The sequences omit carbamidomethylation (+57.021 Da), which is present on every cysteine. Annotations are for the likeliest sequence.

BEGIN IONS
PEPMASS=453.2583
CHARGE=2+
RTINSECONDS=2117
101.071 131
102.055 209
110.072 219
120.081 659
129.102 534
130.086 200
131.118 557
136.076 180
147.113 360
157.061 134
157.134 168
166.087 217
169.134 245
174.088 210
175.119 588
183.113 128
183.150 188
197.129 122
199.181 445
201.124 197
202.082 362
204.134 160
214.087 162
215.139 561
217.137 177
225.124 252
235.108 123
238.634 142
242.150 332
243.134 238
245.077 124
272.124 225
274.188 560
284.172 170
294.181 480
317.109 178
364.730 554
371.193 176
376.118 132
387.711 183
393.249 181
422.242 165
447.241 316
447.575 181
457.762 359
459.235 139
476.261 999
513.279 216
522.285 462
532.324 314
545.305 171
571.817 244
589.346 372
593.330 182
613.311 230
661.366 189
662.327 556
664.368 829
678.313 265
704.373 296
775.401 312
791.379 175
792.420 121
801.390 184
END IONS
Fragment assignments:
147.11: y1
294.18: y2
393.25: y3
593.33: y5
664.37: y6
792.42: y7
242.15: b2
129.10: y1-H2O
130.09: y1-NH3
775.40: y7-NH3
387.71: y7-H2O(2+)
225.12: b2-NH3
272.12: AAE internal
371.19: AAEV internal
101.07: Q immonium
102.06: E immonium
120.08: F immonium
Proposed peptide: LQAAEVFK 0.99
Modifications: none
Molecular formula: C42H68N10O12
Monoisotopic mass: 904.5018 Da
Mass error: +0.3 ppm
Backbone bonds with an ion: 6 of 7
Residues the ladder does not order: A4-E5

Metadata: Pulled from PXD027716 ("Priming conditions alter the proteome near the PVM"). The sample is from Mus musculus. Conditions of this sample: strain: T. gondii ME49 expressing GFP and luciferase; material: bone marrow-derived dendritic cells; treatment: Toxoplasma gondii infection; time: 2 h post-infection. Digestion: trypsin. MS/MS on Q Exactive HF, fragmentation by HCD.